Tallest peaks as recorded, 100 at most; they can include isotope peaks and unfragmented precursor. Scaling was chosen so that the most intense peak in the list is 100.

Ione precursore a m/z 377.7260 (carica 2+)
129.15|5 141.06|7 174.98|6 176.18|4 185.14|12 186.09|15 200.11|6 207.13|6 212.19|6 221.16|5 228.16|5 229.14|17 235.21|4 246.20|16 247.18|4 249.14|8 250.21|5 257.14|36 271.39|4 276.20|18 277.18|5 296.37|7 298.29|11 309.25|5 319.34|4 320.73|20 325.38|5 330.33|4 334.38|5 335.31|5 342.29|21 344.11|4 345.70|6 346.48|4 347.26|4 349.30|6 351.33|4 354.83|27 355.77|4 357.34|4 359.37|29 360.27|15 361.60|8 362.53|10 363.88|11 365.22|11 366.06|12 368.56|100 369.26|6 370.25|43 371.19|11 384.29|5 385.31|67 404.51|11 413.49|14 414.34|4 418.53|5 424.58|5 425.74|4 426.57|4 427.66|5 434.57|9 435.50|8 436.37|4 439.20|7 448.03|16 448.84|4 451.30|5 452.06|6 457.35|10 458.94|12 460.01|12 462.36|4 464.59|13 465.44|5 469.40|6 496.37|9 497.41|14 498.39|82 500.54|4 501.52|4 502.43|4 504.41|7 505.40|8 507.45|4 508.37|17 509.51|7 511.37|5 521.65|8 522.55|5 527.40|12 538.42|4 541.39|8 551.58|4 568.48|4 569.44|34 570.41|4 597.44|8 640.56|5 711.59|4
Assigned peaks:
185.14,y1 +R(+10)
298.29,y2 +I
385.31,y3 +S
498.39,y4 +L
569.44,y5 +A
320.73,y6^2 +A
186.09,b3 +GGA
257.14,b4 +A
370.25,b5 +L
457.35,b6 +S
342.29,a5
368.56,precursor-H2O^2
371.19,b5 iso1
Candidates:
#1 GGAALSIR(+10): 0.99
Precursor error: +0.3 ppm
Bonds covered: 6 of 7
Protein match: Signal recognition particle protein (ffh, A0A0H3K7R7)
Location: 257-264
Taxon: Staphylococcus aureus

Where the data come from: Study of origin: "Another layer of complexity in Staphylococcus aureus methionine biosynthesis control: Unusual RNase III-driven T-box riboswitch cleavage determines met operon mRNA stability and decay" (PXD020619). Sample: Staphylococcus aureus subsp. aureus str. Newman. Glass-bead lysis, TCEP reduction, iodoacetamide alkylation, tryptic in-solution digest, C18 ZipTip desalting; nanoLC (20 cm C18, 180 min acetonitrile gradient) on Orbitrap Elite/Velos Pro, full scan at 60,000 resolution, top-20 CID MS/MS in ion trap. The protease here was trypsin. The spectra were recorded with CID fragmentation. Fragment m/z values are accurate only to about 0.5.